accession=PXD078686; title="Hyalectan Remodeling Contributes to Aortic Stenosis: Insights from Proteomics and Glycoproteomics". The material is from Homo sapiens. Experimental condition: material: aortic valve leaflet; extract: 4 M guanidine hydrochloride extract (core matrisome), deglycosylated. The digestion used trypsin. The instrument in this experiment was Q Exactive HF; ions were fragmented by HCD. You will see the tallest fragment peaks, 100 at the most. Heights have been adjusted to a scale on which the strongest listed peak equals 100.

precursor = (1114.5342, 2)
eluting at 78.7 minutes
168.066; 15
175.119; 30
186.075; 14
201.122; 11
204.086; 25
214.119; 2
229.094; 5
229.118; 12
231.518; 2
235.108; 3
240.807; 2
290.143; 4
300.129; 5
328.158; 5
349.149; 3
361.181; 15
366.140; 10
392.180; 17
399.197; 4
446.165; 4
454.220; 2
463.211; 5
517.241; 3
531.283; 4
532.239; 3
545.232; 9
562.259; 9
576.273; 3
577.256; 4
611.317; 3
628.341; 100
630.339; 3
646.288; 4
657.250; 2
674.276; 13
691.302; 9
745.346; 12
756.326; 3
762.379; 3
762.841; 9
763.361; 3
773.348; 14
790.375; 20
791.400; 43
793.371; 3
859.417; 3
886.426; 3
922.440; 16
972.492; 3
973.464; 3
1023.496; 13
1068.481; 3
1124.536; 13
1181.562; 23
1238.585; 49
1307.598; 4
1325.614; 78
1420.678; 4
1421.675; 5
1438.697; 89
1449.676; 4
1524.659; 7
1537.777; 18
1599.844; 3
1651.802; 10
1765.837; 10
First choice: DLYANNVLSGGTTMYPGIADR, confident
Mods: none
Elemental formula: C96H150N26O33S
Mass error: -1.8 ppm
Neutral mass: 2227.054 Da
Order not fixed by the main ion series: D1-L2, G17-I18
Fragment assignments: 175.119: y(1) | 201.122: a(2) | 214.119: NV internal | 229.094: NN internal | 229.118: b(2) | 235.108: YA internal | 290.143: y(2) | 300.129: ANN internal | 328.158: NNV internal | 349.149: YAN internal | 361.181: y(3) | 392.180: b(3) | 399.197: ANNV internal | 463.211: b(4) | 531.283: y(5) | 577.256: b(5) | 611.317: y(6)-17 | 628.341: y(6) | 674.276: b(6)-17 | 691.302: b(6) | 762.379: a(7) | 773.348: b(7)-17 | 790.375: b(7) | 791.400: y(7) | 886.426: b(8)-17 | 922.440: y(8) | 972.492: b(9)-18 | 973.464: b(9)-17 | 1023.496: y(9) | 1124.536: y(10) | 1181.562: y(11) | 1238.585: y(12) | 1307.598: y(13)-18 | 1325.614: y(13) | 1420.678: y(14)-18 | 1421.675: y(14)-17 | 1438.697: y(14) | 1537.777: y(15) | 1651.802: y(16) | 1765.837: y(17)